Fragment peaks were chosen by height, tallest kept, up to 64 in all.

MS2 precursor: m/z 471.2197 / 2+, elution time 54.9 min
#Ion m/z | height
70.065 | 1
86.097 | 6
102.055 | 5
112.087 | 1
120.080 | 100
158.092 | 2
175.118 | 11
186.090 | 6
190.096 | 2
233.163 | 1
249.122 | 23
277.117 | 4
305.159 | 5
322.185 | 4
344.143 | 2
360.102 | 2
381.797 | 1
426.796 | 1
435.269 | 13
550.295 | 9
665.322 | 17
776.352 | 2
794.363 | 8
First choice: FEDDLFR (0.99)
Chemical formula: C43H60N10O14; Error: -4.5 ppm; Intensity explained: 95%; Bond coverage: 6 of 6; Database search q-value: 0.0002; Organism: Nitrospira moscoviensis; Precursor neutral mass: 940.425 Da; Residues whose order the peaks leave open: none
Identified fragments: 120.080 is immonium F | 249.122 is a2+ | 665.322 is y5+ | 435.269 is y3+ | 175.118 is y1+ | 550.295 is y4+ | 794.363 is y6+ | 86.097 is immonium L/I | 102.055 is immonium E | 305.159 is y2-NH3+ | 277.117 is b2+ | 322.185 is y2+ | 158.092 is y1-NH3+ | 344.143 is int. DDL | 776.352 is y6-H2O+ | 360.102 is int. EDD | 112.087 is immonium R-NH3

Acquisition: Taxon: Nitrospira moscoviensis. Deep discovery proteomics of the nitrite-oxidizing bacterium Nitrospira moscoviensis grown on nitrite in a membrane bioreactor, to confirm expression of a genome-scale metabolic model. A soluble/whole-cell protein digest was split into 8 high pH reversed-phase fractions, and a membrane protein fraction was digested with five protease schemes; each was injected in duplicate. The sample: run type: fraction series; strain: M-1; genome: NZ_CP011801.1; material: cells; medium: NOB mineral salts medium with nitrite; setting: membrane bioreactor, steady state; extract: soluble protein fraction, high pH reversed-phase fractionated; fraction: high pH fraction 2. Proteins were digested with trypsin. Data were collected on Q Exactive.